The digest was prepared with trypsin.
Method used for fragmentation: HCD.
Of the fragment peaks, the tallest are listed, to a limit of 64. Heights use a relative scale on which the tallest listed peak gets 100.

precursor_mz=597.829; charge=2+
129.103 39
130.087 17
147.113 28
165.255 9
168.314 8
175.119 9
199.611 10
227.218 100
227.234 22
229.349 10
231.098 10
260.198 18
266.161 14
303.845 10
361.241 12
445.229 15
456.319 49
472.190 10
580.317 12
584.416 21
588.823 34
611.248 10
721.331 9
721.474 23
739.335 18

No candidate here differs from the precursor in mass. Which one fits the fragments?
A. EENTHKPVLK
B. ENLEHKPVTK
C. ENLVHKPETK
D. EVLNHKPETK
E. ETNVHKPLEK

Option A, EENTHKPVLK.

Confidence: almost certain
Fragment assignments: 129.103 (y1-H2O); 130.087 (y1-NH3); 147.113 (y1); 231.098 (a2); 260.198 (y2); 266.161 (internal HK); 361.241 (y6^2); 456.319 (y4); 584.416 (y5); 588.823 (precursor-H2O^2); 611.248 (b5); 721.331 (b6-H2O); 721.474 (y6); 739.335 (b6)